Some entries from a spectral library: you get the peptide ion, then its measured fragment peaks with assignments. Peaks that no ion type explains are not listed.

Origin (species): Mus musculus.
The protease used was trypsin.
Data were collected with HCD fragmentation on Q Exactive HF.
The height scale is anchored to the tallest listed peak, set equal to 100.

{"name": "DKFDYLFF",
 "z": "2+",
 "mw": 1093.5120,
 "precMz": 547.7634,
 "mz": [120.080,136.075,166.085,226.116,263.101,279.097,313.152,373.183,391.193,426.164,506.221,669.285,754.374,782.365],
 "rel": [100,9,23,1,2,1,5,1,1,3,3,3,1,1],
 "assignment": ["F immonium","Y immonium","y1","b2-H2O","int FD","int DY","y2","b3-H2O","b3","int FDY","b4","b5","a6","b6"]}
Reliability: 99%

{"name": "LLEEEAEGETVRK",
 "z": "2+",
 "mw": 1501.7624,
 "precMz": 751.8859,
 "mz": [102.055,129.102,130.086,147.112,199.180,201.087,215.138,227.175,231.096,241.081,243.133,259.092,303.212,356.217,370.123,372.175,388.135,401.213,503.331,629.790,632.372,638.798,689.394,695.338,743.369,800.426,818.437,889.473,1018.518,1129.533,1147.556,1276.594],
 "rel": [13,28,4,18,100,9,15,51,4,17,20,16,8,12,9,11,9,19,16,4,4,9,46,9,4,4,28,45,35,4,33,46],
 "assignment": ["E immonium","y1-H2O","y1-NH3","y1","a2","int EA","int LE-CO","b2","int ET","int EE-H2O","int LE","int EE","y2","b3","int EEE-H2O","int LEE","int EEE","y7-NH3 2+","y4","y11-H2O 2+","y5","y11 2+","y6","y12 2+","precursor-NH3 2+","y7-H2O","y7","y8","y9","y10-H2O","y10","y11"]}
Reliability: 99%